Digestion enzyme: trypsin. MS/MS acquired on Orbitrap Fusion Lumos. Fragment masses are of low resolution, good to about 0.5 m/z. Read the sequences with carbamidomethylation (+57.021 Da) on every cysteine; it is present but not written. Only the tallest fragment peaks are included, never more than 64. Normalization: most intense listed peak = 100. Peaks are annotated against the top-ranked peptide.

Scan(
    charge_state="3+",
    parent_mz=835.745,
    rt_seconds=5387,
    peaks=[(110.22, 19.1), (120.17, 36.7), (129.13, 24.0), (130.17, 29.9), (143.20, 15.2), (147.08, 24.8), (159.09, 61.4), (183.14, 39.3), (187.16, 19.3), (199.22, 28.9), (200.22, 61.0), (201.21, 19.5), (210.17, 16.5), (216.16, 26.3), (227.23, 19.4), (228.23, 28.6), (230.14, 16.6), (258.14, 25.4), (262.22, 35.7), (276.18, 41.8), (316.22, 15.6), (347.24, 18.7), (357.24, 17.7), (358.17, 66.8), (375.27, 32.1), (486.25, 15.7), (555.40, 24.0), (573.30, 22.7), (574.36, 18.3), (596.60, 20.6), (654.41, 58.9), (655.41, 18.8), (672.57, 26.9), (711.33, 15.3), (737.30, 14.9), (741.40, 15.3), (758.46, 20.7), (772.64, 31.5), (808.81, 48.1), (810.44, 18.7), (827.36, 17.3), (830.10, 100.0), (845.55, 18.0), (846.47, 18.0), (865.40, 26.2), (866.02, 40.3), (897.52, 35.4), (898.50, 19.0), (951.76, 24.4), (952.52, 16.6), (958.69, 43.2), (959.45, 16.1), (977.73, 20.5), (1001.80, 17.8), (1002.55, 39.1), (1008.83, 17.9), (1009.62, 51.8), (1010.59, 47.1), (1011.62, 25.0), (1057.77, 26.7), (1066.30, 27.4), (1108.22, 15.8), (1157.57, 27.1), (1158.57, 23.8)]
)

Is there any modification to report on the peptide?
Yes. Modification(s): oxidation on M3.

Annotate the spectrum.
immonium F = 120.17, y1-H2O = 129.13, y1 = 147.08, immonium W = 159.09, a2 = 200.22, b2-H2O = 210.17, b2 = 228.23, y2-H2O = 258.14, y2 = 276.18, y3 = 347.24, b3-H2O = 357.24, b3-NH3 = 358.17, b3 = 375.27, b4-NH3 = 486.25, y6 = 654.41, y6 iso1 = 655.41, y11++ = 672.57, y18+++ = 711.33, y13++ = 772.64, y7 = 810.44, y15++ = 865.40, y8 = 897.52, y8 iso1 = 898.50, y16++ = 958.69, y9 = 1010.59, y9 iso1 = 1011.62, y18++ = 1066.30, y10 = 1157.57, y10 iso1 = 1158.57

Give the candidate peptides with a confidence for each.
QVM[Oxidation]QSWADAEWFLSRPPLAEK
Posterior probability: 99%
Other possibilities: nothing close

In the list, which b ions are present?
b2 and b3.